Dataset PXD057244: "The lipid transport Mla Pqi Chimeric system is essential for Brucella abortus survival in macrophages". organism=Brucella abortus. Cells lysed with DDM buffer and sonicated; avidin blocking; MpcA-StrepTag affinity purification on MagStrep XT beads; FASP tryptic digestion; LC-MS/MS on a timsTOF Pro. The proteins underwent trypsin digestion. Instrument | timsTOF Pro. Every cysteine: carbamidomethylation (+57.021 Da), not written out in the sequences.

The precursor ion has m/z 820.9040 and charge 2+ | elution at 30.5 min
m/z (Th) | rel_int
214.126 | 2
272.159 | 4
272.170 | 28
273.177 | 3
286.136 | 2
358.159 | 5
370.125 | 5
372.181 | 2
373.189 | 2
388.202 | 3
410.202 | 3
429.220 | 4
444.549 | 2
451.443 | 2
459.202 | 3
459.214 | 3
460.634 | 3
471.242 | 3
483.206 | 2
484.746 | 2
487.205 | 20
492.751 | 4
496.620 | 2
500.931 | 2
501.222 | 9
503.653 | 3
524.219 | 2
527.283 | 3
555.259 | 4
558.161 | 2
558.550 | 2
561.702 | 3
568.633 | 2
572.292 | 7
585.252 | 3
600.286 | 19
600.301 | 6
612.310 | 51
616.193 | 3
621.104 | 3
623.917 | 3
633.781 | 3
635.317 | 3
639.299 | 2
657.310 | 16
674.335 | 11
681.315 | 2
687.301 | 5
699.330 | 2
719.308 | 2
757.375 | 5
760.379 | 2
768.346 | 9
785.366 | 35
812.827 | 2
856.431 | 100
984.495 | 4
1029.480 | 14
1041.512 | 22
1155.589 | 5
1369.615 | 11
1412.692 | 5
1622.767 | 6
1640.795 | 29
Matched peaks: 272.170: y2 +PR, 612.310: y5 +PQD, 856.431: y7 +PF, 984.495: y8 +Q, 492.751: y8^2, 1041.512: y9 +G, 1412.692: y12 +EEL, 358.159: b3 +VEE, 487.205: b4 +E, 600.286: b5 +L, 657.310: b6 +G, 785.366: b7 +Q, 1029.480: b9 +PF, 1369.615: b12 +PQD, 639.299: b6-18, 768.346: b7-17, 572.292: a5, 757.375: a7, 1640.795: parent, 373.189: QPF internal, 501.222: EEEL internal
Possible sequences:
1. VEEELGQPFPQDPR	almost certain
Modified residues: none
Molecular formula: C72H109N19O25
Calculated monoisotopic mass: 1639.7842 Da
Mass error: +5.6 ppm
Matched intensity: 75%
Bond coverage: 8 of 13
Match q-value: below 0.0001
Source protein: Pyruvate, phosphate dikinase (ppdK, Q57EM2)
Position in protein: 191-204
Taxon: Brucella abortus
Observed mass: 1639.793 Da